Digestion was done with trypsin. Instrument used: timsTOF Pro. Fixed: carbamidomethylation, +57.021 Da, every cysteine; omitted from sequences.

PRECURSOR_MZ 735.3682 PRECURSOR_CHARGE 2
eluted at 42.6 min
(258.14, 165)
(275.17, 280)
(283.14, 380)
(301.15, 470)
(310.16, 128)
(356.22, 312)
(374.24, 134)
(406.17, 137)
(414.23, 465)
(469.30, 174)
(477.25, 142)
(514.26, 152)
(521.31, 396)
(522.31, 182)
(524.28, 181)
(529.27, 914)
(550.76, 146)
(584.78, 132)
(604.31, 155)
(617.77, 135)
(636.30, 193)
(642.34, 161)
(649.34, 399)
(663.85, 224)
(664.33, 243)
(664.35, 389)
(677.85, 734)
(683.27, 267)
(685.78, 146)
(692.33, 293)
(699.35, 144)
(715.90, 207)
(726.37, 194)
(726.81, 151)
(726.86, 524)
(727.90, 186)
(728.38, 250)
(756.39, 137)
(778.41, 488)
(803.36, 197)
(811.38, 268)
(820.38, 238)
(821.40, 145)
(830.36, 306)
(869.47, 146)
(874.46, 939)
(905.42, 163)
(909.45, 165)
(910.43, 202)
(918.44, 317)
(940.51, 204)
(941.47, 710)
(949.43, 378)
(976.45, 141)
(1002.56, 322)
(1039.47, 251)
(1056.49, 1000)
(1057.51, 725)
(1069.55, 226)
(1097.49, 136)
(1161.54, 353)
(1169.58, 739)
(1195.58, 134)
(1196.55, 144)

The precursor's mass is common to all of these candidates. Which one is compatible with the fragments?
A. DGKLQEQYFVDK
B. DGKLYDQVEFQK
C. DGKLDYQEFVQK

C, that is, DGKLDYQEFVQK. Matches among the b and y ions: 6 for A, 11 for B and 16 for C.

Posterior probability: 0.99
Fragment assignments: {"275.17": "y2", "374.24": "y3", "521.31": "y4", "778.41": "y6", "941.47": "y7", "1056.49": "y8", "1169.58": "y9", "649.34": "y10 2+", "677.85": "y11 2+", "301.15": "b3", "414.23": "b4", "529.27": "b5", "692.33": "b6", "820.38": "b7", "949.43": "b8", "1195.58": "b10", "258.14": "y2-NH3", "1039.47": "y8-NH3", "283.14": "b3-H2O", "803.36": "b7-NH3", "664.33": "a6", "726.37": "parent-H2O 2+", "726.86": "parent-NH3 2+"}